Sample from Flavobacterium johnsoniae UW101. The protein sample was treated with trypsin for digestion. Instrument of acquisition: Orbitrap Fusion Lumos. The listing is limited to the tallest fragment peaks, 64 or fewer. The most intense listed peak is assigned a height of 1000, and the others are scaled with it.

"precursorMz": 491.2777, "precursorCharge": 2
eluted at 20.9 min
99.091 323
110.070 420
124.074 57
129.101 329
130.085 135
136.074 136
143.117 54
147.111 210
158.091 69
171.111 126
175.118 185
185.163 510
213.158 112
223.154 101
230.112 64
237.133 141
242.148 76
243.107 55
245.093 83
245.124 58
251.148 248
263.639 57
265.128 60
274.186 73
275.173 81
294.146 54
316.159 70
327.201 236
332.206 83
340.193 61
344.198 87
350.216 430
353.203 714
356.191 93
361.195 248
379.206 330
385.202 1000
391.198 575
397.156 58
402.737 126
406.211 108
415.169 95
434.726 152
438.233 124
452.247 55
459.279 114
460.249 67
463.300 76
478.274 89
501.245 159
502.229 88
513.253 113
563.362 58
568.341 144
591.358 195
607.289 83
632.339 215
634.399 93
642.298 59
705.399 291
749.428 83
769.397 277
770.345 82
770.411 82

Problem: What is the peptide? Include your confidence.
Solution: IVHLQPM(+15.99)K
Conf.: 0.99
Could also be: n/a

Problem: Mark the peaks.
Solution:
mz,ion
110.07,immonium H
129.10,y1-H2O
130.09,y1-NH3
147.11,y1
185.16,a2
213.16,b2
223.15,int HL-CO
237.13,int VH
242.15,int LQ
245.09,int PM(+15.99)
251.15,int HL
294.15,y2
327.20,y3-CH4SO
332.21,b3-H2O
350.22,b3
353.20,y6-CH4SO 2+
379.21,int HLQ
385.20,y6 2+
391.20,y3
459.28,p-CH4SO 2+
463.30,b4
478.27,int VHLQ
501.25,y4-H2O
502.23,y4-NH3
563.36,a5
568.34,y5-CH4SO
591.36,b5
632.34,y5
705.40,y6-CH4SO
769.40,y6

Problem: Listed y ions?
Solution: y1, y2, y3, y5 and y6.

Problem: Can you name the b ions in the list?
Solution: b2, b3, b4 and b5.